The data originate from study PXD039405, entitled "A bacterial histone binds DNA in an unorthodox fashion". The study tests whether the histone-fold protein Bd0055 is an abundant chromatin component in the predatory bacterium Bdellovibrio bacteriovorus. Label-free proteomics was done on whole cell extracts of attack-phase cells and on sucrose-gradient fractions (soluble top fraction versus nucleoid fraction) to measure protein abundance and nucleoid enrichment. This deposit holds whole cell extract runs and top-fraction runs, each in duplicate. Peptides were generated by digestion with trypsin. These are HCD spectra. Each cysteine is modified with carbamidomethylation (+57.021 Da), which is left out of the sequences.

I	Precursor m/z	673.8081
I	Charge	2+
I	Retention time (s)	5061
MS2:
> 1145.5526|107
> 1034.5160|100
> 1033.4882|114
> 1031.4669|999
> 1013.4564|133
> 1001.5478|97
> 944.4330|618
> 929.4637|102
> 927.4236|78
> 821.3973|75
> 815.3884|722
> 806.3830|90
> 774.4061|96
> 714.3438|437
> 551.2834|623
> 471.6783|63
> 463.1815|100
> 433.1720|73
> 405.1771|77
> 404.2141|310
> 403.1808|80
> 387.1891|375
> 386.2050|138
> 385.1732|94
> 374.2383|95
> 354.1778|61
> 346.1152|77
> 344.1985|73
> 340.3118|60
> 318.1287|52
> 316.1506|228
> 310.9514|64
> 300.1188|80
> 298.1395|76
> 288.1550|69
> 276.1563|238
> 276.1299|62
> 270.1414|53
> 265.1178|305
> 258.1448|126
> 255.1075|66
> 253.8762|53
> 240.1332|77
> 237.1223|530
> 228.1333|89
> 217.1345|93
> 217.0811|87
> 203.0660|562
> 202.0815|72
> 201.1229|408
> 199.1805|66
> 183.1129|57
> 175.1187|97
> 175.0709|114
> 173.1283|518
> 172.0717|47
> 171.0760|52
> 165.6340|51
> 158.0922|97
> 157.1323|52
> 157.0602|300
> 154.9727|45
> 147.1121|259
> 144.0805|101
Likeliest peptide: SDLSETYFQEK - high, 99%
Modified residues: none; Chemical formula: C59H87N13O23; Error: -1.6 ppm; Backbone bonds with an ion: 9 of 10; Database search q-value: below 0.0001; Taxon: Bdellovibrio bacteriovorus
Peaks accounted for:
- y1, 147.1121
- int. LS-CO, 173.1283
- a2, 175.0709
- int. LS-H2O, 183.1129
- int. LS, 201.1229
- b2, 203.0660
- int. SE, 217.0811
- int. TY-CO, 237.1223
- y2-H2O, 258.1448
- int. TY, 265.1178
- y2, 276.1563
- a3, 288.1550
- b3-H2O, 298.1395
- int. SET-H2O, 300.1188
- b3, 316.1506
- int. SET, 318.1287
- b4-H2O, 385.1732
- y3-H2O, 386.2050
- y3-NH3, 387.1891
- b4, 403.1808
- y3, 404.2141
- int. FQE, 405.1771
- y4, 551.2834
- y5, 714.3438
- y6, 815.3884
- y7, 944.4330
- y8-H2O, 1013.4564
- y8, 1031.4669